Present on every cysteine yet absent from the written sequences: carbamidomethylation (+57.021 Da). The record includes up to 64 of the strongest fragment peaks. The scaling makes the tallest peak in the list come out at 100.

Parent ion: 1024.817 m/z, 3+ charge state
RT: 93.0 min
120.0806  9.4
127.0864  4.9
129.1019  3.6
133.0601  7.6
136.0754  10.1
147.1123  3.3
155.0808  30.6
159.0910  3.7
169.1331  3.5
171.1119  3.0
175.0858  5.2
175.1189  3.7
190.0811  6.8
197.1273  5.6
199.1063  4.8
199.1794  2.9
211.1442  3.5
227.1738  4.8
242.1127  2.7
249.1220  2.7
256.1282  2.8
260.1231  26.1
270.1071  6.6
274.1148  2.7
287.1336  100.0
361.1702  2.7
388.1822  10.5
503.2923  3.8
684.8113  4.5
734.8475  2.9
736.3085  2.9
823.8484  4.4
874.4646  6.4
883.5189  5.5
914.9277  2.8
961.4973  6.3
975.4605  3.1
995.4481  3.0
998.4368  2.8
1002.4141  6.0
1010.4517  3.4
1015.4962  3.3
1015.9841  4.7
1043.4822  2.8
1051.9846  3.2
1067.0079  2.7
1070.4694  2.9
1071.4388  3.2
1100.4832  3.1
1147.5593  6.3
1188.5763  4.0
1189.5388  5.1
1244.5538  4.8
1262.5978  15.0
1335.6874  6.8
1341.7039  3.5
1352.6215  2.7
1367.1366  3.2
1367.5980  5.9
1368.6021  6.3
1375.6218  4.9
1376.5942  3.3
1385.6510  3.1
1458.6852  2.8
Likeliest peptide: GPIENLSDHLADPTVNNAWAYATNFTPGS - low, 60%
Precursor neutral mass: 3071.429 Da
Ion assignments:
m/z 120.08: immonium F
m/z 127.09: a2
m/z 136.08: immonium Y
m/z 155.08: b2
m/z 159.09: immonium W
m/z 242.11: y3-H2O
m/z 256.13: TPG internal
m/z 260.12: y3
m/z 287.13: ATN internal
m/z 361.17: y4
m/z 1010.45: y10-H2O
m/z 1147.56: b11
m/z 1262.60: b12

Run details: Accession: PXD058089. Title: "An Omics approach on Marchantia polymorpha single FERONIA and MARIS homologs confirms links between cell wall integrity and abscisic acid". The sample was prepared from Marchantia polymorpha. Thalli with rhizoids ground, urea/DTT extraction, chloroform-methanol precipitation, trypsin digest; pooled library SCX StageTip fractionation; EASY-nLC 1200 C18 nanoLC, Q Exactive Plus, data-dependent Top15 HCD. Sample details: run type: fraction series; material: thallus with rhizoids; pooled conditions: Tak-1, Tak-2, Mpfer-1, Mpmri-1; extract: strong cation exchange fractionation; fraction: SCX fraction 8. The protease used was trypsin. Spectra were recorded on Q Exactive Plus using HCD fragmentation.